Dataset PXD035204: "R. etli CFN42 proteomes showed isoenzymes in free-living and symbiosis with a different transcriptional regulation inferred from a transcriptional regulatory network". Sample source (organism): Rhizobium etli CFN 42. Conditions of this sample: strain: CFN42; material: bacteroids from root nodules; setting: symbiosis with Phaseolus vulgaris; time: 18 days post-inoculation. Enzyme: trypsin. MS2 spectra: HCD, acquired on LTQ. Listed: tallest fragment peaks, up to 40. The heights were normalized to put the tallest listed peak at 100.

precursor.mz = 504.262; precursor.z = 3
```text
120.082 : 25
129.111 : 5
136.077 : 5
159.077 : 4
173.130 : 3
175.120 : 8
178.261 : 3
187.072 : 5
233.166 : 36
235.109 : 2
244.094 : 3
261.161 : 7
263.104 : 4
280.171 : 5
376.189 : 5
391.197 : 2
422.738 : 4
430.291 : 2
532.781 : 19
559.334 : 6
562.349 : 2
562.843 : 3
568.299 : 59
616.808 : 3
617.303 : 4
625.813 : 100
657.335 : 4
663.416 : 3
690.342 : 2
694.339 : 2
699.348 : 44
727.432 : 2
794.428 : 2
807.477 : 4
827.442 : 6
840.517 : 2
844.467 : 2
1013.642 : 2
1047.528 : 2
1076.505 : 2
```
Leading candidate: LFDAGYGLDEVRR (confidence 99%)
Monoisotopic mass: 1509.7576 Da
Intensity explained: 91%
Stretches of unproven order: G5-Y6, G7-D9, V11-R12
Peak identities: y1 = 175.120 | y3 = 430.291 | y4 = 559.334 | y4(2+) = 280.171 | y7 = 844.467 | y7(2+) = 422.738 | y9(2+) = 532.781 | y10(2+) = 568.299 | y11(2+) = 625.813 | y12(2+) = 699.348 | b2 = 261.161 | b3 = 376.189 | y5-NH3 = 657.335 | y7-NH3 = 827.442 | y9-NH3 = 1047.528 | y11-H2O(2+) = 616.808 | y11-NH3(2+) = 617.303 | y12-H2O(2+) = 690.342 | a2 = 233.166 | int DA-CO = 159.077 | int DA = 187.072 | int FD-CO = 235.109 | int DAG = 244.094 | int FD = 263.104 | int GYGL = 391.197 | imm F = 120.082 | imm Y = 136.077